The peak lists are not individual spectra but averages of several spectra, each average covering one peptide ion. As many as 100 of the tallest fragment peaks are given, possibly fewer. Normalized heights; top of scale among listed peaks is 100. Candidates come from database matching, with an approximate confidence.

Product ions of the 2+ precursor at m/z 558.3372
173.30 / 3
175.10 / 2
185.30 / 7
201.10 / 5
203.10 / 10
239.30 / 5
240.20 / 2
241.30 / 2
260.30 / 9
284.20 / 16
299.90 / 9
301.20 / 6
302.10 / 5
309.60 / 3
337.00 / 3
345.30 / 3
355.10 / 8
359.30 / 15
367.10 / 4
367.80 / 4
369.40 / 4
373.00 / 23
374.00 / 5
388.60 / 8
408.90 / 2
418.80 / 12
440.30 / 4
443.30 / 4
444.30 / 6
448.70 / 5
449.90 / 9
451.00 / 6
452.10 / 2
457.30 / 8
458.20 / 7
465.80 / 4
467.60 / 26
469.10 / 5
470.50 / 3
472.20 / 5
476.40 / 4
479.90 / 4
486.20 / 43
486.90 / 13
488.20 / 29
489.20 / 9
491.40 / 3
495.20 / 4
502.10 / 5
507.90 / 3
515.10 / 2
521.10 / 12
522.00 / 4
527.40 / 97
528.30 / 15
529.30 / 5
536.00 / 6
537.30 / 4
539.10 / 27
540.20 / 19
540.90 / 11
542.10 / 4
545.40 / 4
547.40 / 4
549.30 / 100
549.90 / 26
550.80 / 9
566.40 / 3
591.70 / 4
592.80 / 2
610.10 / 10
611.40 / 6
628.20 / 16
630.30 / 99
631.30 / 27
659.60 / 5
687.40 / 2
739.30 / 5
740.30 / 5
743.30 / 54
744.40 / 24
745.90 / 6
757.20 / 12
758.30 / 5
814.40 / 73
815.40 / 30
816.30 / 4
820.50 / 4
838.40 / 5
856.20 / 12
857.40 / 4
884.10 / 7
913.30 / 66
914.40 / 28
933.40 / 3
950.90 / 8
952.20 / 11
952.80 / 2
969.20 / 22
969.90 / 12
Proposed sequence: TTVAIAAEVLK
Reliability: 99%
Alternative assignments: nothing close
Calculated mass: 1114.6598 Da | Intensity explained: 57% | Bond coverage: 7 of 10 | Source protein: Malate dehydrogenase (mdh, P61889) | Order taken from the database: L10-K11
Peak identities:
  175.10 a2
  203.10 b2
  284.20 b3-H2O
  355.10 b4-H2O
  359.30 y3
  373.00 b4
  374.00 b4 M+1
  486.20 b5
  488.20 y4
  489.20 y4 M+1
  539.10 b6-H2O
  549.30 prec-H2O++
  610.10 b7-H2O
  628.20 b7
  630.30 y6
  631.30 y6 M+1
  739.30 b8-H2O
  743.30 y7
  744.40 y7 M+1
  757.20 b8
  758.30 b8 M+1
  814.40 y8
  815.40 y8 M+1
  838.40 b9-H2O
  856.20 b9
  913.30 y9
  914.40 y9 M+1

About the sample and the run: Material from Escherichia coli was analysed. Fragmentation was carried out by CID. Low-resolution MS/MS; allow 0.5 m/z on fragment masses.